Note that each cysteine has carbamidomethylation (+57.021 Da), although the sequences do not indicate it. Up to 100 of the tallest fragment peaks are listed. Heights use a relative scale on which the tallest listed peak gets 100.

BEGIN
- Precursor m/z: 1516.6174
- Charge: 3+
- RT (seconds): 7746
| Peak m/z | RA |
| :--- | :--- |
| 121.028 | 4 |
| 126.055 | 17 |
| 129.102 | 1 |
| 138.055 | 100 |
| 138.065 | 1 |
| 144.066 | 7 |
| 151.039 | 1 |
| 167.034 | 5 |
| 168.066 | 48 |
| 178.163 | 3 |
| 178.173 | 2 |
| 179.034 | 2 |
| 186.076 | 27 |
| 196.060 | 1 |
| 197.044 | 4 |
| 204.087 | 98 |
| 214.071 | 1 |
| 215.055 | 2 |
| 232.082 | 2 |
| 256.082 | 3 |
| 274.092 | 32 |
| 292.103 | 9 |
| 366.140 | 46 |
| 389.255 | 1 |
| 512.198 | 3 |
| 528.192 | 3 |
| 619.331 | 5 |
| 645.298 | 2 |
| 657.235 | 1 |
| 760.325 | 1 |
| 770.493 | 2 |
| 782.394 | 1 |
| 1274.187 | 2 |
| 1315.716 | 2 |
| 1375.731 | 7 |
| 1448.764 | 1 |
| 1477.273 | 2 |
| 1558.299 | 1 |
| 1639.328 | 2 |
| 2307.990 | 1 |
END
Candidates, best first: no peptide assigned

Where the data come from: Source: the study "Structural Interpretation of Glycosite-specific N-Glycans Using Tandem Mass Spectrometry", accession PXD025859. Enzyme used for proteolysis: trypsin. Acquisition details: instrument Orbitrap Fusion Lumos, fragmentation HCD.